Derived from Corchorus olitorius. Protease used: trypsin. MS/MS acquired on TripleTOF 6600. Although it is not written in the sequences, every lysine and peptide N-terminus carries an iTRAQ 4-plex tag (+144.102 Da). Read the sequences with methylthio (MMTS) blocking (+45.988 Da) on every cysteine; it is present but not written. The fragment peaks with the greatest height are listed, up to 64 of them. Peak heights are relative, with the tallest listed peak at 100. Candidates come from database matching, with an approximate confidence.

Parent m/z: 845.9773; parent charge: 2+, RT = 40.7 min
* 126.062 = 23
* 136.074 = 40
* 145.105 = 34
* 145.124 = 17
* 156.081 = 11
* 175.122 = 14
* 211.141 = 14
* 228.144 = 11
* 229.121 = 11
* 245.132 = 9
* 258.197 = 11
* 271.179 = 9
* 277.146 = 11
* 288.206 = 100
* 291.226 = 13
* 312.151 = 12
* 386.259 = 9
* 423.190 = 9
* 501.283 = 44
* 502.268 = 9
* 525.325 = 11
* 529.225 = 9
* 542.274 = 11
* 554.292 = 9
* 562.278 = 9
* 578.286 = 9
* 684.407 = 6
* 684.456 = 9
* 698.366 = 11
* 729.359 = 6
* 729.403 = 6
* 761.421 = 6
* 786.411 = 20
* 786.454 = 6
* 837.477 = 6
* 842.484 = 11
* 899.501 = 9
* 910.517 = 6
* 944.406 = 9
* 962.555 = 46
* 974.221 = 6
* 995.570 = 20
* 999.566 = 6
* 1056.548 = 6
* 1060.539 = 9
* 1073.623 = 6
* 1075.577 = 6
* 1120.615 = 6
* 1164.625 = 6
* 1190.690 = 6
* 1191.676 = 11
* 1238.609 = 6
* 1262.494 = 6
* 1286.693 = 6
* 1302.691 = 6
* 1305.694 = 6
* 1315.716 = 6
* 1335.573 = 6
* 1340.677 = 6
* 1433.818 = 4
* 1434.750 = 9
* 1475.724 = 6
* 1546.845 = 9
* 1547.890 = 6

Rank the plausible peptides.
* IQDLDGIYLIDLR (high, 99%)

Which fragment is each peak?
y2 = 288.206 | y8 = 962.555 | b3 = 501.283 | Y immonium = 136.074 | b6 = 786.411 | y1 = 175.122 | int DL = 229.121 | b1 = 258.197 | y2-NH3 = 271.179 | b2 = 386.259 | b7 = 899.501 | y9-NH3 = 1060.539 | y10 = 1190.690 | b5 = 729.403 | p-NH3++ = 837.477 | y11 = 1305.694 | y12 = 1433.818